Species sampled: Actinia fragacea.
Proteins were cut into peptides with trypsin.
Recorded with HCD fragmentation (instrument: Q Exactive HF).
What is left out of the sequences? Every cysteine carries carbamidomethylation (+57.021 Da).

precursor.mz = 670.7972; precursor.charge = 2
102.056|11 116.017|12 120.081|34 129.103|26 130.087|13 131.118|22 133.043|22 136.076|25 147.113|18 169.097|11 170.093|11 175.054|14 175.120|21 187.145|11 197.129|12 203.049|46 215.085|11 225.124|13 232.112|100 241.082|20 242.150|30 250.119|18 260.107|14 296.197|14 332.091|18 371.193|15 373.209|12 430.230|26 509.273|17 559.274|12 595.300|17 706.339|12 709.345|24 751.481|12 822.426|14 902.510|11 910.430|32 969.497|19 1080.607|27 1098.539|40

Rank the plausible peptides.
(ac)-CEVGFFEGPEK
How sure: firm, 99%

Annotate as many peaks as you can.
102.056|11 [imm(E)] 116.017|12 [none] 120.081|34 [imm(F)] 129.103|26 [y1-H2O] 130.087|13 [y1-NH3] 131.118|22 [none] 133.043|22 [imm(C(cam))] 136.076|25 [none] 147.113|18 [y1] 169.097|11 [none] 170.093|11 [none] 175.054|14 [a1] 175.120|21 [none] 187.145|11 [none] 197.129|12 [none] 203.049|46 [b1] 215.085|11 [none] 225.124|13 [none] 232.112|100 [none] 241.082|20 [none] 242.150|30 [none] 250.119|18 [none] 260.107|14 [none] 296.197|14 [none] 332.091|18 [b2] 371.193|15 [none] 373.209|12 [y3] 430.230|26 [y4] 509.273|17 [none] 559.274|12 [y5] 595.300|17 [none] 706.339|12 [y6] 709.345|24 [none] 751.481|12 [none] 822.426|14 [none] 902.510|11 [none] 910.430|32 [y8] 969.497|19 [none] 1080.607|27 [none] 1098.539|40 [none]

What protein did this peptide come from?
S-adenosylmethionine decarboxylase proenzyme (LOC116300947, A0A6P8IGH4, Actinia tenebrosa), residues 2 to 12.